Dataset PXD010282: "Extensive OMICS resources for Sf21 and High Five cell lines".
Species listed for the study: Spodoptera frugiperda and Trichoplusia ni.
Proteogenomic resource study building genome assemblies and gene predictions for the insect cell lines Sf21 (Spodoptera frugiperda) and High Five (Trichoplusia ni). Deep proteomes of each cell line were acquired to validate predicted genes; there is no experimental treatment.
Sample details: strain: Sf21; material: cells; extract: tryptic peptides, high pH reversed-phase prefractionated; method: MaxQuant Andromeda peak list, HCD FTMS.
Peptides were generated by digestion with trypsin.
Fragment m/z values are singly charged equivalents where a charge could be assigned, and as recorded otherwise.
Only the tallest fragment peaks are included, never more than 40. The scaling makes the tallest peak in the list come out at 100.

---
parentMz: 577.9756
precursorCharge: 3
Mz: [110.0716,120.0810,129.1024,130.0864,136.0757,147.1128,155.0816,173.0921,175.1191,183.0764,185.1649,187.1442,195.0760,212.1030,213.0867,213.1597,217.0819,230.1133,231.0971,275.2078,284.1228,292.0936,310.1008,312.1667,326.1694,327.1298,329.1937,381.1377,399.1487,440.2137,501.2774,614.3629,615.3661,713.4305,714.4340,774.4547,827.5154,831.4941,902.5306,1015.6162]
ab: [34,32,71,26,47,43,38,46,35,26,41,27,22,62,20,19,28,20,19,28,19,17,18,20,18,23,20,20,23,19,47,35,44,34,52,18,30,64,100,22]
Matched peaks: {"y1 +K": 147.1128, "y2 +K": 275.2078, "y8": 831.4941, "y9 +A": 902.5306, "y10 +I": 1015.6162, "y1-H2O": 129.1024, "y1-NH3": 130.0864, "b2-H2O": 183.0764, "b3-H2O": 284.1228, "b4-H2O": 399.1487, "a2": 173.0921, "GAT-H2O internal": 212.1030, "GAT internal": 230.1133}
Rank 1: EATDAGATIAGGTDLIKK
Conf.: 90%
Alternative assignments: none close
Modifications: none
Molecular formula: C73H126N20O28
Bond coverage: 5 of 17
Observed mass: 1730.905 Da
Order not fixed by the main ion series: E1-T8, G11-I16